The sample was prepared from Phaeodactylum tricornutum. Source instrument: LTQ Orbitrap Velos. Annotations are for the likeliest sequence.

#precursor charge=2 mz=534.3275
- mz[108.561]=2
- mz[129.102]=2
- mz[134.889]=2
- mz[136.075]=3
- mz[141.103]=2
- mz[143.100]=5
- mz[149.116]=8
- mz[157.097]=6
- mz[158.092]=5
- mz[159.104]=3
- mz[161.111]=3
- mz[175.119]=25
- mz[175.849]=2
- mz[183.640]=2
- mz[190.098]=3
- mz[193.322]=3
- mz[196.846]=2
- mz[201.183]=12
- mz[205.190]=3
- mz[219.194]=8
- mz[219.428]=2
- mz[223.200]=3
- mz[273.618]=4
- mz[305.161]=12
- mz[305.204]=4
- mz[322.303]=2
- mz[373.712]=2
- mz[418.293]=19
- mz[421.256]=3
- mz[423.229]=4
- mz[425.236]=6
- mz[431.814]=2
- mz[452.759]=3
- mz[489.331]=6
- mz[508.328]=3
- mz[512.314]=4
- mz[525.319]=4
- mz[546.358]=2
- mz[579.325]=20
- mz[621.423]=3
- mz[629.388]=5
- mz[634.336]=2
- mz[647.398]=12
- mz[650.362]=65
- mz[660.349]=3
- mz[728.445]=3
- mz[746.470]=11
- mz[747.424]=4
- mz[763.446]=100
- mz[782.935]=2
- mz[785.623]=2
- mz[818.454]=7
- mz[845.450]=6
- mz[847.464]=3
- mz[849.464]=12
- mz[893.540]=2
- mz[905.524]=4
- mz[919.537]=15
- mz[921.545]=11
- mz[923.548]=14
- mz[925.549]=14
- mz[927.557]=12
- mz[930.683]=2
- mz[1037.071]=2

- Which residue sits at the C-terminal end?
  R = arginine.

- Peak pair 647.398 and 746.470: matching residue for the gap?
  The peaks are 99.072 apart, matching valine (V) with residue mass 99.068.

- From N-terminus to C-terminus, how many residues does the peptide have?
  7 residues.

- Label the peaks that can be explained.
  {"y1": 175.119, "y3": 421.256, "y5": 579.325, "y6": 650.362, "b1": 418.293, "b2": 489.331, "b3": 546.358, "b4": 647.398, "b5": 746.470, "b6": 893.540, "y1-NH3": 158.092, "y2-NH3": 305.161, "b4-H2O": 629.388, "precursor-H2O^2": 525.319}

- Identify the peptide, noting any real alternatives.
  {"(+304.21)-IAGTVFR": "high, 99%"}

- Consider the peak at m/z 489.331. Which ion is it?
  The peak at m/z 489.331 is the ion b2, which here means the first 2 residues (IA), charge 1+.

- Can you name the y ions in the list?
  y1, y3, y5 and y6.

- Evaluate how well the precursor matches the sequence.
  From the calculated m/z, 534.3294, an error of -3.5 ppm follows.

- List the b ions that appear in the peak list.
  b1, b2, b3, b4, b5 and b6.